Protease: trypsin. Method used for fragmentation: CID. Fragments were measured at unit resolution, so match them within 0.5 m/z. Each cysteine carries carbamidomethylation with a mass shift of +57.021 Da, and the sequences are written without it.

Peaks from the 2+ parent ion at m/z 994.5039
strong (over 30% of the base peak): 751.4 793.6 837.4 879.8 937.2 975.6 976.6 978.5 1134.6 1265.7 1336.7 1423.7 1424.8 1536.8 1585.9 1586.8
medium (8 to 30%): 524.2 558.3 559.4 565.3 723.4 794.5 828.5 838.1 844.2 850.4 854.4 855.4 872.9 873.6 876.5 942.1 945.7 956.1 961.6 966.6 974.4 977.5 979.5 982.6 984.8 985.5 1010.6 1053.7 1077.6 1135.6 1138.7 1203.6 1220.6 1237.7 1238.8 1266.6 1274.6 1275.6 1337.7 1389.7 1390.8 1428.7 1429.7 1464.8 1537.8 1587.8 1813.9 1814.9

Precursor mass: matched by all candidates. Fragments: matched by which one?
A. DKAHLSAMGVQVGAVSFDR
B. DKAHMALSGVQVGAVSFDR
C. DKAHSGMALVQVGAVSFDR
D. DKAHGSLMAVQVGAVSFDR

The peptide is DKAHLSAMGVQVGAVSFDR (A). A count of matched b and y ions gives 21 for A, 16 for B, 14 for C and 14 for D.

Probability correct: 99%
Interpreted peaks:
mz,ion
1423.7,y14
937.2,y18++
1134.6,y11
1424.8,y14 13C
1265.7,y12
978.5,y9
1536.8,y15
751.4,y7
1336.7,y13
837.4,b8-NH3 or y16++
1237.7,b12
854.4,b8
1135.6,y11 13C
1266.6,y12 13C
1010.6,b10
1813.9,b18
1337.7,y13 13C
1537.8,y15 13C
850.4,y8
872.9,y17++
1464.8,b15
979.5,y9 13C
855.4,b8 13C
524.2,y4
565.3,b5
1138.7,b11
1077.6,y10
1814.9,b18 13C
985.5,prec-H2O++
1238.8,b12 13C
723.4,b7
1220.6,b12-NH3